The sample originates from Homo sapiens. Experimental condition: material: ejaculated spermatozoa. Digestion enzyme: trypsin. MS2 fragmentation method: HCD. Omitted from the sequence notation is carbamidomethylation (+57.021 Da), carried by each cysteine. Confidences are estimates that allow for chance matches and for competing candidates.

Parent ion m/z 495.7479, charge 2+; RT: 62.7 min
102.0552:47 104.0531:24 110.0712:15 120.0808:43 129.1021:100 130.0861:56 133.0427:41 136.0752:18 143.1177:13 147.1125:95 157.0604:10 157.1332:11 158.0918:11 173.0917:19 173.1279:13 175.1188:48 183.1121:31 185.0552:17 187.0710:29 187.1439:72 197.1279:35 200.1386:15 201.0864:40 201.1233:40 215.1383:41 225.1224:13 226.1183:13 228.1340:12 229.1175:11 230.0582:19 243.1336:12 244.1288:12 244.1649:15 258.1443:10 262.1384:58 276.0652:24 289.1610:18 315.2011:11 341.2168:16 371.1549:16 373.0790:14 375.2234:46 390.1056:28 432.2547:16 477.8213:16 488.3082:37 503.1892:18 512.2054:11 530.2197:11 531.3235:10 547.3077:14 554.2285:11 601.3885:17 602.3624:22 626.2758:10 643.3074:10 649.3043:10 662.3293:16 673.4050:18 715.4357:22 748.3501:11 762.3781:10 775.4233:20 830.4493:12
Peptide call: CDNLLLDK 99%
PTMs: only the fixed ones | Elemental formula: C41H71N11O15S | Bond coverage: 7 of 7 | Protein's organism: Homo sapiens | Precursor neutral mass: 989.481 Da | Order taken from the database: none
Peak identities:
129.10,y1-H2O
130.09,y1-NH3
133.04,a1
147.11,y1
244.13,y2-H2O
262.14,y2
276.07,b2
341.22,int NLL
373.08,b3-NH3
375.22,y3
390.11,b3
488.31,y4
503.19,b4
601.39,y5
715.44,y6
830.45,y7